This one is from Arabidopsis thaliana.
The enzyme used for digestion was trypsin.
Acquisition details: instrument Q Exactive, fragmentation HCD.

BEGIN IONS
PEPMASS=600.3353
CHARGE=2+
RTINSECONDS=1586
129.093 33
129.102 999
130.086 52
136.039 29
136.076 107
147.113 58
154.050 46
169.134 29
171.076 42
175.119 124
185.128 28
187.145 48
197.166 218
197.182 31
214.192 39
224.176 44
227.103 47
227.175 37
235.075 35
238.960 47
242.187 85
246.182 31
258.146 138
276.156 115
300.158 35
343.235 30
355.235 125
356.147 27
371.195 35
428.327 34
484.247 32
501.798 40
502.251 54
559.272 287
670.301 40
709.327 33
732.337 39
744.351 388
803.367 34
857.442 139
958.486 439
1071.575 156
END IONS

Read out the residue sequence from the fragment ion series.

Given a precursor m/z of 600.3353 and a charge of 2+, the neutral mass equals 1198.656 Da.

y series | from C-terminus | start H2O + H+ (19.018):
y1 147.113: +128.095 = K
y2 276.156: +129.043 = E
y4 502.251: +226.095 = a gap consistent with E + P
y5 559.272: +57.021 = G
y7 744.351: +185.079 = a gap consistent with A + N, or G + Q
y8 857.442: +113.091 = L/I
y9 958.486: +101.044 = T
y10 1071.575: +113.089 = L/I
Going from the last y ion to the whole peptide (MH+): 128.09 = K

b fragments, read from the N-terminus, starting with one proton (1.007):
b2 242.187: +241.180 = a gap consistent with K + L/I
b3 343.235: +101.048 = T

Partial sequence: KLTL{185.079}G{226.095}EK. Mass does not tell L from I, so L stands for either.

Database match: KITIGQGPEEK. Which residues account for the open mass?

Gap 185.079 -> GQ (185.080)
Gap 226.095 -> PE (226.095)
The peptide's calculated mass is 1198.656 Da.

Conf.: secure, 99%
Ions assigned:
* 129.102 = y1-H2O
* 130.086 = y1-NH3
* 147.113 = y1
* 214.192 = a2
* 224.176 = b2-H2O
* 227.103 = int PE
* 242.187 = b2
* 258.146 = y2-H2O
* 276.156 = y2
* 343.235 = b3
* 356.147 = int PEE
* 484.247 = y4-H2O
* 502.251 = y4
* 559.272 = y5
* 670.301 = y6-NH3
* 744.351 = y7
* 857.442 = y8
* 958.486 = y9
* 1071.575 = y10